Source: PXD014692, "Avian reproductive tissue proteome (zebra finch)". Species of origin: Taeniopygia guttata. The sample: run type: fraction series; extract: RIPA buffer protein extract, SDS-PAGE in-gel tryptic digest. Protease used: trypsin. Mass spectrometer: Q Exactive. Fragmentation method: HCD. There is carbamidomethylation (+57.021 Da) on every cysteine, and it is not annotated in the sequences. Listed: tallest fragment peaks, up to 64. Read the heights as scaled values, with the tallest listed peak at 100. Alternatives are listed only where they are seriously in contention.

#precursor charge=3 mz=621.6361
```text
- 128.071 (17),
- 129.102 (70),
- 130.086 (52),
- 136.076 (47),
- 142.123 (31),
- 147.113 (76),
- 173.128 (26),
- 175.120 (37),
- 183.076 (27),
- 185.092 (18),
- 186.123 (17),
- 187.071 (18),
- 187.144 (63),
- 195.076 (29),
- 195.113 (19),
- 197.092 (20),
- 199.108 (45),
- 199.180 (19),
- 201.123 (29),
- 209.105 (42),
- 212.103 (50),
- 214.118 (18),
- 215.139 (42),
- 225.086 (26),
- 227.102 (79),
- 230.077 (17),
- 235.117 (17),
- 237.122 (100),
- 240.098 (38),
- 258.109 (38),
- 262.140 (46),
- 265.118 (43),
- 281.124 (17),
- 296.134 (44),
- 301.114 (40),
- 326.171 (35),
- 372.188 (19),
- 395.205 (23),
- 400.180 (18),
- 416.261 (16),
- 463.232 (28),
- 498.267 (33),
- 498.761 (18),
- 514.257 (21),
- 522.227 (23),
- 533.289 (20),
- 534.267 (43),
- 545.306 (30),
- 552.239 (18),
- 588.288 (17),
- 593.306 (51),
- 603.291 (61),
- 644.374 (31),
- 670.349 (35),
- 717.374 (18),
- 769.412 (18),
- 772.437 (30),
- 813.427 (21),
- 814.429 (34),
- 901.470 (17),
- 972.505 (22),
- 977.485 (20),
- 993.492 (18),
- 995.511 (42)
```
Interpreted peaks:
301.11,b3
175.12,y1
644.37,y5
772.44,y6
545.31,y4
972.51,y8
372.19,a4
400.18,b4
187.07,b2
901.47,y7
416.26,y3
Best hit: ADNVLSGSM(+15.99)AEQVEQIR, probable, 90%
Modified residues: oxidation on M9
Molecular formula: C75H127N23O30S
Backbone bonds with an ion: 10 of 16
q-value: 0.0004
Protein match: inositol-3-phosphate synthase (ISYNA1, A0A674GQI4)
Taxon: Taeniopygia guttata
Residues the ladder does not order: A1-D2, L5-M9, Q15-I16